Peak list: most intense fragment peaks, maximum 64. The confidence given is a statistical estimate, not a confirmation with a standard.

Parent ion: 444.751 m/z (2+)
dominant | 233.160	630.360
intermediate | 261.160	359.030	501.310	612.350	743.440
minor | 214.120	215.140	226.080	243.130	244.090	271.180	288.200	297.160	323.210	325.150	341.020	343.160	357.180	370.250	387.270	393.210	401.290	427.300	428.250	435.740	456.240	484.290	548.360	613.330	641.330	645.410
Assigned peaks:
- y2 +LR, 288.200
- y3 +L, 401.290
- y4 +F, 548.360
- y5 +P, 645.410
- y5++, 323.210
- b2 +QD, 244.090
- y2-NH3, 271.180
- b2-H2O, 226.080
- p-H2O++, 435.740
Leading candidate: QDPFLLR, medium, 70%; or other, very low, 30%
Precursor neutral mass: 887.487 Da

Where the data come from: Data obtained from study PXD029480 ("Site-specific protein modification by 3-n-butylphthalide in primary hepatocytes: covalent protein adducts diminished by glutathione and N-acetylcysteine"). The biological material was derived from Rattus norvegicus. Digestion: trypsin. The instrument used was Q Exactive HF-X.